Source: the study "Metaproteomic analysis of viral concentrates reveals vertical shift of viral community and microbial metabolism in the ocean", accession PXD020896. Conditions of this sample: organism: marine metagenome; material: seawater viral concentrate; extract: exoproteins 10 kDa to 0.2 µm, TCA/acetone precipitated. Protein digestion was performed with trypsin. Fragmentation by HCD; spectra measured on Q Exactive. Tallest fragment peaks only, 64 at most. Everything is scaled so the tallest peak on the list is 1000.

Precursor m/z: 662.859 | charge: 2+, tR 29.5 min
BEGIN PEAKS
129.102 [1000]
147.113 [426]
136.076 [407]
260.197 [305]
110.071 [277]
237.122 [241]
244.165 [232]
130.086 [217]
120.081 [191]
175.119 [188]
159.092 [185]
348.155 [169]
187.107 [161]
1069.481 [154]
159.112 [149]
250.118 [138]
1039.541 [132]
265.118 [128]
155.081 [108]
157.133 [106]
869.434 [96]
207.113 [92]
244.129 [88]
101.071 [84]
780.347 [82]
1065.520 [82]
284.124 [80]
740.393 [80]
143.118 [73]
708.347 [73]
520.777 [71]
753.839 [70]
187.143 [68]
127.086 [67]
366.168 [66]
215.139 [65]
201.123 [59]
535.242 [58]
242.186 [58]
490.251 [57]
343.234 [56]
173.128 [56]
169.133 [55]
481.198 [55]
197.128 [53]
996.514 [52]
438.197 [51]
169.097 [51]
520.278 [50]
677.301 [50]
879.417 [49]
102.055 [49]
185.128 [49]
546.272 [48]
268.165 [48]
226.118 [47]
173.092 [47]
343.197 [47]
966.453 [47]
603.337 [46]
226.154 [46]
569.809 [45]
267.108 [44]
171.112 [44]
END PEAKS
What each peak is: 147.113 = y1+ +K, 260.197 = y2+ +I, 490.251 = y4+ +DD, 603.337 = y5+ +I, 740.393 = y6+ +H, 869.434 = y7+ +E, 1039.541 = y9+ +GI, 520.278 = y9++, 569.809 = y10++ +V, 187.107 = b2+ +VS, 343.197 = b4+ +VG, 1065.520 = b10+, 129.102 = y1-H2O+, 130.086 = y1-NH3+, 242.186 = y2-H2O+, 169.097 = b2-H2O+, 268.165 = b3-H2O+, 159.112 = a2+, 226.118 = SVG-H2O internal, 244.129 = SVG internal, 102.055 = imm. E, 110.071 = imm. H
Candidates:
* VSVGIEHIDDIK, probability 99%
PTMs: none
Elemental formula: C58H97N15O20
Calculated monoisotopic mass: 1323.7034 Da
Intensity explained: 46%
Bond coverage: 9 of 11
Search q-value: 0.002
Precursor neutral mass: 1323.703 Da
Residues the ladder does not order: V1-S2